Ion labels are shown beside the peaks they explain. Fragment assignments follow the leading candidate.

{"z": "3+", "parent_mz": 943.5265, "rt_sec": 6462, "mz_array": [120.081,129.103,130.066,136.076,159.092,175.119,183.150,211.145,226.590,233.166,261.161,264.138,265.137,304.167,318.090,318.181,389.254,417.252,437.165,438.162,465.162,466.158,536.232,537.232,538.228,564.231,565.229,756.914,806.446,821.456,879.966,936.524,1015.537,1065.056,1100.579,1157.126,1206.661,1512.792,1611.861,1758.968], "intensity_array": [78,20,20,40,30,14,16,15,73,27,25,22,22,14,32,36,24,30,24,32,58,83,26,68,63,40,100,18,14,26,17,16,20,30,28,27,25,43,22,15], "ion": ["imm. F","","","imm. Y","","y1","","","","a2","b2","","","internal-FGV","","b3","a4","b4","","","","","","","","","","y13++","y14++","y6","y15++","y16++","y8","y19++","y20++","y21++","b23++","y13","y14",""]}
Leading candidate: LFGVVLAADALFVGAQQLGHYIQELR 99%
Mass error: +6.8 ppm | Share of listed intensity explained: 43% | Bonds covered: 14 of 25 | Observed mass: 2827.558 Da

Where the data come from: The analysed material came from Arabidopsis thaliana. Conditions of this sample: strain: Col-0; genotype: wild type; treatment: 15N metabolic labelling. The proteins underwent trypsin digestion. How were the spectra acquired? On Orbitrap Exploris 240, using HCD.